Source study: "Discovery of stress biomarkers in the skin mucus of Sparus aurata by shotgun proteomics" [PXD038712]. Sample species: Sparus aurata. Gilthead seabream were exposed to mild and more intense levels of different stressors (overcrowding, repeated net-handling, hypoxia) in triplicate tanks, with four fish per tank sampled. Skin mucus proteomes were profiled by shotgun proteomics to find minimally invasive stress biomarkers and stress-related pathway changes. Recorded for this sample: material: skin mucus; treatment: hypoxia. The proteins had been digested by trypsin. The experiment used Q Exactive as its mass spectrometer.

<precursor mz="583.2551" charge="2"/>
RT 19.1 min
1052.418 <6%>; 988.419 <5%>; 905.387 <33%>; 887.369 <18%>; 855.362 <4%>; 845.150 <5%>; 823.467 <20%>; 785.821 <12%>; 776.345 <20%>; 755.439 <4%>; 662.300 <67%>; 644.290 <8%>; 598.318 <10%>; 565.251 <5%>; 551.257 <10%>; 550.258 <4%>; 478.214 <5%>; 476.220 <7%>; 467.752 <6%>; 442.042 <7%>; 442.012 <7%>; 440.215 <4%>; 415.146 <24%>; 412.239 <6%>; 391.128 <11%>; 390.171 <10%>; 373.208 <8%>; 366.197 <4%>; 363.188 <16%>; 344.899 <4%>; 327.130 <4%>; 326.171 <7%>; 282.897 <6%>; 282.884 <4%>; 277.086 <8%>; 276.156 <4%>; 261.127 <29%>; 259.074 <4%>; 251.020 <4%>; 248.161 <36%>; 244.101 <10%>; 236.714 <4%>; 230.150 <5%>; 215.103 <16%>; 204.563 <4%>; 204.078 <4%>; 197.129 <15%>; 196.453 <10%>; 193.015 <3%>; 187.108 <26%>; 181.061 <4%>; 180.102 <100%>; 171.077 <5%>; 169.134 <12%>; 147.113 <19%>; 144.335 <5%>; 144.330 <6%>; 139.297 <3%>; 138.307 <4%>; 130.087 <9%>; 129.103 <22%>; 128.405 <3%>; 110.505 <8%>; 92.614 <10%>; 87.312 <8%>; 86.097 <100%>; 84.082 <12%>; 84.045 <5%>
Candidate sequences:
  IM[+15.9949]ENPSDDTK - very high
Mods: oxidation on M2
Molecular formula: C46H76N12O21S
Precursor mass error: -1.0 ppm
Bond coverage: 9 of 9
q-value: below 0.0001
Source protein: Plectin b (LOC115567390, A0A671WSJ2)
Taxon: Sparus aurata
Precursor neutral mass: 1164.496 Da
Residues whose order the peaks leave open: none
Peak annotations: [(147.11, "y1 +K"), (248.16, "y2 +T"), (363.19, "y3 +D"), (478.21, "y4 +D"), (565.25, "y5 +S"), (662.30, "y6 +P"), (776.35, "y7 +N"), (905.39, "y8 +E"), (1052.42, "y9 +M[+15.9949]"), (261.13, "b2 +IM[+15.9949]"), (390.17, "b3 +E"), (129.10, "y1-H2O"), (130.09, "y1-NH3"), (230.15, "y2-H2O"), (644.29, "y6-H2O"), (887.37, "y8-H2O"), (988.42, "y9-CH4SO"), (197.13, "b2-CH4SO"), (326.17, "b3-CH4SO"), (440.22, "b4-CH4SO"), (551.26, "precursor-CH4SO++"), (259.07, "M[+15.9949]E-H2O internal"), (277.09, "M[+15.9949]E internal"), (391.13, "M[+15.9949]EN internal"), (415.15, "PSDD internal"), (84.05, "imm E-H2O"), (84.08, "imm K-NH3"), (86.10, "imm L/I")]